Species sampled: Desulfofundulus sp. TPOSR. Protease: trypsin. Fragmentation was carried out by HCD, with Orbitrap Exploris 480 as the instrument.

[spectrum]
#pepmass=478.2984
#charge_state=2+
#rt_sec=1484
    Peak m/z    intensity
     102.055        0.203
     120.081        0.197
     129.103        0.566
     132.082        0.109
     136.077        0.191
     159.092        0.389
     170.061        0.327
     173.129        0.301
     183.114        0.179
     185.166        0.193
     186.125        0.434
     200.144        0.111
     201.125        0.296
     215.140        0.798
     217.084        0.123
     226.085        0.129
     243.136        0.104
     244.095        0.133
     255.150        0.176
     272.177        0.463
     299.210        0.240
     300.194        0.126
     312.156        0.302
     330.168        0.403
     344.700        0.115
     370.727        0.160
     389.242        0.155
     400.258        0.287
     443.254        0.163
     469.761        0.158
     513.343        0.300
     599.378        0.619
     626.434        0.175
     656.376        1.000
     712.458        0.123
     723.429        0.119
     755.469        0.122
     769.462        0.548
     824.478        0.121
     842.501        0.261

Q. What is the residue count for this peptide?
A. 9 residues.

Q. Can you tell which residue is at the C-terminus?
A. Valine (V)

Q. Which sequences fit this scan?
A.
  LSELLGKPV (confidence 99%)

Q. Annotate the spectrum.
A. 215.140 = y2, 400.258 = y4, 513.343 = y5, 626.434 = y6, 755.469 = y7, 842.501 = y8, 201.125 = b2, 330.168 = b3, 443.254 = b4, 183.114 = b2-H2O, 312.156 = b3-H2O, 173.129 = a2, 299.210 = int(LGK), 102.055 = E immonium

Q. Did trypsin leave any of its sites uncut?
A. No.

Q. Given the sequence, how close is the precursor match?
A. The error is +7.6 ppm relative to the theoretical m/z of 478.2948.